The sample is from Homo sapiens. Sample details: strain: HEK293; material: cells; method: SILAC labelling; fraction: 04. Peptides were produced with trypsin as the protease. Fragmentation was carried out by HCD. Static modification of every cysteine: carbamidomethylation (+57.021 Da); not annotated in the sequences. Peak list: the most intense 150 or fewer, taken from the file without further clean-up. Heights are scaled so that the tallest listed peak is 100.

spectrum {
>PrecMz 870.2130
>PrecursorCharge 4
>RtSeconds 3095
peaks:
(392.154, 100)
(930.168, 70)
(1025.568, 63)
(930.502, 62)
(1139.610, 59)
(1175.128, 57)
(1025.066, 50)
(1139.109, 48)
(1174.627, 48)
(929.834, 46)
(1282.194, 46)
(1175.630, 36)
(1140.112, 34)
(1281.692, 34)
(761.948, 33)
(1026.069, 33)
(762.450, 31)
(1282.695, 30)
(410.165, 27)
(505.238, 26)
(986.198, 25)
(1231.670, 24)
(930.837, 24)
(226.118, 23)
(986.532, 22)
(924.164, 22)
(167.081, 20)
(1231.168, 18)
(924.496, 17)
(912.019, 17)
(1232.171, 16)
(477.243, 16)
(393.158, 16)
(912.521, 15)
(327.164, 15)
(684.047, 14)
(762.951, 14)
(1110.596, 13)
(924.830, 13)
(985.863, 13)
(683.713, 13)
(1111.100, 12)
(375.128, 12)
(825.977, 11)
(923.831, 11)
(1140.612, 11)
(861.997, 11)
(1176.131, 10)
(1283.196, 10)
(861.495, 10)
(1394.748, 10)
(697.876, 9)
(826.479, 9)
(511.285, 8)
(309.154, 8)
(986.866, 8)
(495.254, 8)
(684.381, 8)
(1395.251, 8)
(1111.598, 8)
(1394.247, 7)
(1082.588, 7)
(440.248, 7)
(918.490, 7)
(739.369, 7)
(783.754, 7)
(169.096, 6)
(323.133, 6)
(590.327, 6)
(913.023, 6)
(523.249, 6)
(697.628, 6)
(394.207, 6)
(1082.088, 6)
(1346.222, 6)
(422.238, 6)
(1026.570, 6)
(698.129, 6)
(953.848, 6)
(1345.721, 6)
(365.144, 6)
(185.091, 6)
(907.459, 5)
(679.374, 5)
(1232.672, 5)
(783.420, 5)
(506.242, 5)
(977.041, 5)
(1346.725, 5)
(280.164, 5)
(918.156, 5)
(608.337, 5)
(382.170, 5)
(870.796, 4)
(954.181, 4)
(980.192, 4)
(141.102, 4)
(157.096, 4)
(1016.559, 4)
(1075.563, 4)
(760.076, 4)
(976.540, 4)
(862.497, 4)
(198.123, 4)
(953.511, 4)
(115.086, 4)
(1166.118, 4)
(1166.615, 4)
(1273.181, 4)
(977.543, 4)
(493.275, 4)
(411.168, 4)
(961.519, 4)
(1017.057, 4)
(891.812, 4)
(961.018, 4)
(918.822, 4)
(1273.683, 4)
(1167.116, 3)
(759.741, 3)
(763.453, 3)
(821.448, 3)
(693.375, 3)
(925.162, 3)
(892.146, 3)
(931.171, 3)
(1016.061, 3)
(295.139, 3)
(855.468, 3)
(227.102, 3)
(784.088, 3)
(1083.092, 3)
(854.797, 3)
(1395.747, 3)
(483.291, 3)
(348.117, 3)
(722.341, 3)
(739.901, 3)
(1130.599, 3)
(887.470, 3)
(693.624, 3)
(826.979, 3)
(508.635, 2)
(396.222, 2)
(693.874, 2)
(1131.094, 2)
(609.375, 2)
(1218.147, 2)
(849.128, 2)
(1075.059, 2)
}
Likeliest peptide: [Gln->pyro-Glu]-QNPSLPAPQTLAGGNPETAQPHAGTLPRPRPVPK (confident)
Modified residues: cyclisation to pyroglutamate on the N-terminus
Formula: C153H245N47O46
Share of listed intensity explained: 86%
Bonds covered: 19 of 33
Protein: Rho GTPase-activating protein 17 (ARHGAP17, Q68EM7)
Position in protein: 769-802
Protein's organism: Homo sapiens
Precursor neutral mass: 3476.823 Da
Peak annotations: 392.154 -> b4-H2O | 930.168 -> y27³⁺ M+1 | 1025.568 -> y19²⁺ M+1 | 930.502 -> y27³⁺ M+2 | 1139.610 -> y22²⁺ M+1 | 1175.128 -> y23²⁺ M+1 | 1025.066 -> y19²⁺ | 1139.109 -> y22²⁺ | 1174.627 -> y23²⁺ | 929.834 -> y27³⁺ | 1282.194 -> y25²⁺ M+1 | 1175.630 -> y23²⁺ M+2 | 1140.112 -> y22²⁺ M+2 | 1281.692 -> y25²⁺ | 761.948 -> y14²⁺ | 1026.069 -> y19²⁺ M+2 | 762.450 -> y14²⁺ M+1 | 1282.695 -> y25²⁺ M+2 | 410.165 -> b4 | 505.238 -> b5-H2O | 986.198 -> y29³⁺ M+1 | 1231.670 -> y24²⁺ M+1 | 930.837 -> y27³⁺ M+3 | 226.118 -> int PQ | 986.532 -> y29³⁺ M+2 | 167.081 -> int PS-H2O | 1231.168 -> y24²⁺ | 912.019 -> y17²⁺ | 1232.171 -> y24²⁺ M+2 | 393.158 -> b4-H2O M+1 | 912.521 -> y17²⁺ M+1 | 327.164 -> int PQT | 684.047 -> y19³⁺ M+1 | 762.951 -> y14²⁺ M+2 | 1110.596 -> y21²⁺ | 985.863 -> y29³⁺ | 683.713 -> y19³⁺ | 1111.100 -> y21²⁺ M+1 | 825.977 -> y15²⁺ | 1140.612 -> y22²⁺ M+3 | 861.997 -> y16²⁺ M+1 | 1176.131 -> y23²⁺ M+3 | 1283.196 -> y25²⁺ M+3 | 861.495 -> y16²⁺ | 1394.748 -> y27²⁺ M+1 | 826.479 -> y15²⁺ M+1 | 511.285 -> int PQTLA | 309.154 -> int PQT-H2O | 986.866 -> y29³⁺ M+3 | 495.254 -> a5 | 684.381 -> y19³⁺ M+2 | 1395.251 -> y27²⁺ M+2 | 1111.598 -> y21²⁺ M+2 | 1394.247 -> y27²⁺ | 1082.588 -> y20²⁺ M+1 | 440.248 -> int PQTL | 783.754 -> y23³⁺ M+1 | 169.096 -> int PA | 323.133 -> b3 | 913.023 -> y17²⁺ M+2 | 523.249 -> b5 | 394.207 -> int PAPQ | 1082.088 -> y20²⁺ | 1346.222 -> y26²⁺ M+1 | 1026.570 -> y19²⁺ M+3 | 953.848 -> y28³⁺ M+1 | 1345.721 -> y26²⁺ | 185.091 -> int PS | 1232.672 -> y24²⁺ M+3 | 783.420 -> y23³⁺ | 506.242 -> b5-H2O M+1 | 977.041 -> y18²⁺ M+1 | 1346.725 -> y26²⁺ M+2 | 608.337 -> int PAPQTL | 382.170 -> a4 | 954.181 -> y28³⁺ M+2 | 141.102 -> int PA-CO | 157.096 -> int PS-CO | 1016.559 -> y19-NH3²⁺ | 760.076 -> y22³⁺ M+1 | 976.540 -> y18²⁺ | 862.497 -> y16²⁺ M+2 | 198.123 -> int PQ-CO | 953.511 -> y28³⁺ | 1166.118 -> y23-NH3²⁺ | 1166.615 -> y23-NH3²⁺ M+1 | 1273.181 -> y25-NH3²⁺ | 977.543 -> y18²⁺ M+2 | 411.168 -> b4 M+1 | 1017.057 -> y19-NH3²⁺ M+1 | 1273.683 -> y25-NH3²⁺ M+1 | 1167.116 -> y23-NH3²⁺ M+2 | 759.741 -> y22³⁺ | 763.453 -> y14²⁺ M+3 | 1016.061 -> y19-H2O²⁺ | 295.139 -> a3 | 227.102 -> int PE | 784.088 -> y23³⁺ M+2 | 1083.092 -> y20²⁺ M+2 | 854.797 -> y25³⁺ | 1395.747 -> y27²⁺ M+3 | 826.979 -> y15²⁺ M+2 | 609.375 -> y11²⁺